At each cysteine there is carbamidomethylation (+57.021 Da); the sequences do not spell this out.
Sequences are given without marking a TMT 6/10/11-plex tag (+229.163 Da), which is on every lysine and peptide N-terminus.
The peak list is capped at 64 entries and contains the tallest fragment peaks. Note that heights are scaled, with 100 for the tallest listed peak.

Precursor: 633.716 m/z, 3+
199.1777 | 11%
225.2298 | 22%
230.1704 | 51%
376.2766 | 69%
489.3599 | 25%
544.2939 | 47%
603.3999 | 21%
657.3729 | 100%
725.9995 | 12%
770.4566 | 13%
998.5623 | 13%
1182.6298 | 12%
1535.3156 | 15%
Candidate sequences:
* AENLLLDANLNIK - 0.99
Modified residues: only the fixed ones
Calculated mass: 1898.1243 Da
Explained intensity: 82%
Bonds covered: 7 of 12
Protein: Serine/threonine-protein kinase SIK3 (SIK3, Q9Y2K2)
Residues: 191-203
Observed mass: 1898.126 Da
Peak labels: 376.2766 -> y1 | 489.3599 -> y2 | 603.3999 -> y3 | 544.2939 -> b3 | 657.3729 -> b4 | 770.4566 -> b5 | 998.5623 -> b7 | 230.1704 -> intact tag

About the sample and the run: The sample originates from Homo sapiens. Digestion protease: trypsin.